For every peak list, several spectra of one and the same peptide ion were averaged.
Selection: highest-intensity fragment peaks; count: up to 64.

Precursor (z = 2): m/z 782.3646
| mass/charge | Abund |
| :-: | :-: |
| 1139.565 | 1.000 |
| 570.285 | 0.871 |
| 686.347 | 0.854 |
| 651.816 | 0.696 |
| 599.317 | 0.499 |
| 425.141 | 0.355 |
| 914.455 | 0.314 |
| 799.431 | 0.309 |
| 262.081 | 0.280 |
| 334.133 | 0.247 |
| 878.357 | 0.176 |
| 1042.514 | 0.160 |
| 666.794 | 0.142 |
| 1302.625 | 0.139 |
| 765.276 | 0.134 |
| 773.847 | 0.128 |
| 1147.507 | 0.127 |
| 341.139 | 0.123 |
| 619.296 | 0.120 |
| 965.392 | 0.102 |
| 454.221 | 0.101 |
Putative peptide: TC[Carbamidomethyl]YPQDISPAAANR, 99%
Modifications: carbamidomethylation on C2
Formula: C65H102N20O23S
Monoisotopic mass: 1562.7147 Da
Explained intensity: 91%
Peak assignments: 262.081 -> b2, 341.139 -> internal-PQD, 425.141 -> b3, 454.221 -> internal-PQDI, 570.285 -> y11^2, 599.317 -> y6, 651.816 -> y12^2, 686.347 -> y7, 765.276 -> b6, 773.847 -> p-NH3^2, 799.431 -> y8, 878.357 -> b7, 914.455 -> y9, 965.392 -> b8, 1042.514 -> y10, 1139.565 -> y11, 1302.625 -> y12

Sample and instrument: Taxon: Zea mays. These are CID spectra.